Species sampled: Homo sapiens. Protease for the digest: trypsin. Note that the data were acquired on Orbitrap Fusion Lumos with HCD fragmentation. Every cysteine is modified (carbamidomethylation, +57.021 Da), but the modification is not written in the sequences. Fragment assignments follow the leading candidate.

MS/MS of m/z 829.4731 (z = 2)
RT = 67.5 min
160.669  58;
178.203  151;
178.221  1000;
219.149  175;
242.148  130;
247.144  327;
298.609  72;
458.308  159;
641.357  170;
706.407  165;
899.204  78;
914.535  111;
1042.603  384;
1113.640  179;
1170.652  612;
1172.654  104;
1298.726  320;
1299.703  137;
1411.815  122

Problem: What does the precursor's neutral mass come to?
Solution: 1656.932 Da. Working: subtract the proton mass 1.00728 from the m/z, then multiply by 2.

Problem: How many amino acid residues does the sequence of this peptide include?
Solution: Residues: 15.

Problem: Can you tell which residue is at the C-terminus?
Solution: Arginine [R].

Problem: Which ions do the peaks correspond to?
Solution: y(4) (458.308); y(7) +K[+114.0429]VD (914.535); y(9) +GA (1042.603); y(10) +A (1113.640); y(11) +G (1170.652); y(12) +Q (1298.726); y(13) +I (1411.815); y(13)++ (706.407); b(2) +FV (247.144); y(12)-NH3++ (641.357); a(2) (219.149)

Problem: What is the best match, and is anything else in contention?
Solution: FVIQGAGAK[+114.0429]VDAVIR - 0.99

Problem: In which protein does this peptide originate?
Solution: Stalled ribosome sensor GCN1 (GCN1, Q92616), residues 2410 to 2424.